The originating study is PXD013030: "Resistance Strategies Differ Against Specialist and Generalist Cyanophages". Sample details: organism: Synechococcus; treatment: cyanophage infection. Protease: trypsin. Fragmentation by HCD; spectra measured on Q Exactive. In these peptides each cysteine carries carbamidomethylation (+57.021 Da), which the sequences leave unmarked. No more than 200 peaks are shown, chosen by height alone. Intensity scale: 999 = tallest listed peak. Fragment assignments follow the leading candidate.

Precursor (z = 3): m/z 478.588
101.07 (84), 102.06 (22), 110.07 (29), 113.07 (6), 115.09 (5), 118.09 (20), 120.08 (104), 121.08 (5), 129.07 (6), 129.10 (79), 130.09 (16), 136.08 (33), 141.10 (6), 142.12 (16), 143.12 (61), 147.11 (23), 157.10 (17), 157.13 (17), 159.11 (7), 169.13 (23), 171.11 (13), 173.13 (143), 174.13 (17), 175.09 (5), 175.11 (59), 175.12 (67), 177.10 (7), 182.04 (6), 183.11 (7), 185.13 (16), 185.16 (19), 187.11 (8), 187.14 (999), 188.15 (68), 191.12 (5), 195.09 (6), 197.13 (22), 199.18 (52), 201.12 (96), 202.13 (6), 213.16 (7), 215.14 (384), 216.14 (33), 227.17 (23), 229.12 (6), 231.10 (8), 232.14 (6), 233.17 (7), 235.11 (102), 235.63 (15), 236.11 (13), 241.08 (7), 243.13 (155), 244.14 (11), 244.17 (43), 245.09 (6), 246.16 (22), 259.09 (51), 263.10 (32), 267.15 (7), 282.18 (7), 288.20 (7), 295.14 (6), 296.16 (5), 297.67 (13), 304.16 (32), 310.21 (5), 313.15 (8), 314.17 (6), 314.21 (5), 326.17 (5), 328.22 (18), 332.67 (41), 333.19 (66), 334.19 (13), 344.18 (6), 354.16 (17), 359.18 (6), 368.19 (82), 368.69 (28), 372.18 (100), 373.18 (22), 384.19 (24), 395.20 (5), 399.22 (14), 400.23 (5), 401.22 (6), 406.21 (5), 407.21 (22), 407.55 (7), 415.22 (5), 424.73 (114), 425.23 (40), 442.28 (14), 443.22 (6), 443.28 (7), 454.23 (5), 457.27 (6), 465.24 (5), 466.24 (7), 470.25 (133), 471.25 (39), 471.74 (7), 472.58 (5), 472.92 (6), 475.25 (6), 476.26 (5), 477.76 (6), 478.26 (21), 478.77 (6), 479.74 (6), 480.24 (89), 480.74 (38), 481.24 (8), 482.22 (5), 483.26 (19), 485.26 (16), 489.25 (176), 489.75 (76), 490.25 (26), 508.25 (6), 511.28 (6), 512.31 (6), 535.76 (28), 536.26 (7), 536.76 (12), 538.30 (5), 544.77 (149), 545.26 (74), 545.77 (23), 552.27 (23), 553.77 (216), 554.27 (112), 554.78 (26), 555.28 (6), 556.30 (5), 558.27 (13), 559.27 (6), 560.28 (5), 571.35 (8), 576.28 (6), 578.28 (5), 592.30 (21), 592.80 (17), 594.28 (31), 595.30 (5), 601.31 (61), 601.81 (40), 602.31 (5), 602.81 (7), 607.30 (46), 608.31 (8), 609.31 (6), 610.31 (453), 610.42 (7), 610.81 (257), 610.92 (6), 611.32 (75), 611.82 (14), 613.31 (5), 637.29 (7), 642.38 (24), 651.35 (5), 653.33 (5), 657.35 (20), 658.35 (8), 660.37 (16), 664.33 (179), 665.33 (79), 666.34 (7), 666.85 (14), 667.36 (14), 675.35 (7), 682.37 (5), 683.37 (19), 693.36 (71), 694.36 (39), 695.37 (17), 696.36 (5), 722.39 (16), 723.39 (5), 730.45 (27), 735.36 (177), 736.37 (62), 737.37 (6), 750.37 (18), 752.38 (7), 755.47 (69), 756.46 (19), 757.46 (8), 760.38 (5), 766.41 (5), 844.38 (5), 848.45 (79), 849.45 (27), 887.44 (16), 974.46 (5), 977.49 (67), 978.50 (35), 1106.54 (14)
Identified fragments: {"175.12": "y1 +R", "246.16": "y2 +A", "333.19": "y3 +S", "470.25": "y4 +H", "235.63": "y4^2+", "607.30": "y5 +H", "304.16": "y5^2+", "664.33": "y6 +G", "332.67": "y6^2+", "735.36": "y7 +A", "368.19": "y7^2+", "848.45": "y8 +L", "424.73": "y8^2+", "977.49": "y9 +E", "489.25": "y9^2+", "1106.54": "y10 +E", "553.77": "y10^2+", "610.31": "y11^2+ +L", "666.85": "y12^2+ +L", "215.14": "b2 +TL", "328.22": "b3 +L", "457.27": "b4 +E", "359.18": "y7-H2O^2+", "480.24": "y9-H2O^2+", "544.77": "y10-H2O^2+", "601.31": "y11-H2O^2+", "197.13": "b2-H2O", "310.21": "b3-H2O", "187.14": "a2", "472.58": "parent-H2O^3+", "101.07": "internal AG-CO", "129.07": "internal AG", "157.13": "internal LA-CO", "185.13": "internal LA", "195.09": "internal GH", "199.18": "internal LL-CO", "227.17": "internal LL", "231.10": "internal EE-CO", "241.08": "internal EE-H2O", "243.13": "internal LE", "259.09": "internal EE", "296.16": "internal ELA-H2O", "314.17": "internal ELA", "354.16": "internal LEE-H2O", "372.18": "internal LEE", "485.26": "internal LLEE", "102.06": "E immonium", "110.07": "H immonium", "188.15": "a2 isotope", "216.14": "b2 isotope", "244.14": "internal LE isotope", "334.19": "y3 isotope", "368.69": "y7^2+ isotope", "373.18": "internal LEE isotope", "425.23": "y8^2+ isotope", "471.25": "y4 isotope", "472.92": "parent-H2O^3+ isotope", "480.74": "y9-H2O^2+ isotope", "481.24": "y9-H2O^2+ 2nd isotope", "489.75": "y9^2+ isotope", "545.26": "y10-H2O^2+ isotope", "545.77": "y10-H2O^2+ 2nd isotope", "554.27": "y10^2+ isotope", "554.78": "y10^2+ 2nd isotope", "555.28": "y10^2+ 3rd isotope", "601.81": "y11-H2O^2+ isotope", "602.31": "y11-H2O^2+ 2nd isotope", "602.81": "y11-H2O^2+ 3rd isotope", "608.31": "y5 isotope", "609.31": "y5 2nd isotope", "610.81": "y11^2+ isotope", "611.32": "y11^2+ 2nd isotope", "611.82": "y11^2+ 3rd isotope", "665.33": "y6 isotope", "666.34": "y6 2nd isotope", "667.36": "y12^2+ isotope", "736.37": "y7 isotope", "737.37": "y7 2nd isotope", "849.45": "y8 isotope"}
Top hit: TLLEELAGHHSAR (0.99)
Modifications: none | Backbone bonds with an ion: 12 of 12